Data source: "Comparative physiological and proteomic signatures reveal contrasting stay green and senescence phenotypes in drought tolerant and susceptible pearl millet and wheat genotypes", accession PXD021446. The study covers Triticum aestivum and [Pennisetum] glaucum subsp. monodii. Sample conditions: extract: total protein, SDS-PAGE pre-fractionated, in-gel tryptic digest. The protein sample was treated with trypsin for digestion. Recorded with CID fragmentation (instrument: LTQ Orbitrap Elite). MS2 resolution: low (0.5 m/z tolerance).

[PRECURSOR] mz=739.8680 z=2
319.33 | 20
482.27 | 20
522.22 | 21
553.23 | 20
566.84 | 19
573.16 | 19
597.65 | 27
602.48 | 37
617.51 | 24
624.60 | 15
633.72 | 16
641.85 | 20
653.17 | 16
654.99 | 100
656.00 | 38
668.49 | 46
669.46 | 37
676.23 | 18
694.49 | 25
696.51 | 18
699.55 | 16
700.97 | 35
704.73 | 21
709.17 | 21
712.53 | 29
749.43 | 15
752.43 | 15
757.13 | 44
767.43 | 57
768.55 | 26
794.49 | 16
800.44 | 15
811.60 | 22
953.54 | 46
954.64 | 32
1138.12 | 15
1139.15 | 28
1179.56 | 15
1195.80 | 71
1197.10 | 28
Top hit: GLIGGQWVDAYDGK (almost certain, 99%)
Modifications: none; Chemical formula: C67H99N17O21; Calculated monoisotopic mass: 1477.7201 Da; Intensity explained: 49%; Cleavages seen: 8 of 13; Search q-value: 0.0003; Measured neutral mass: 1477.721 Da; Residues the ladder does not order: G1-L2, G4-Q6, D12-K14
Annotated peaks:
319.33	y3
482.27	y4
553.23	y5
654.99	y12^2+
668.49	y6
694.49	b7-18
712.53	b7
749.43	y7-18
767.43	y7
768.55	y7 iso1
794.49	b8-17
811.60	b8
953.54	y8
954.64	y8 iso1
1195.80	y11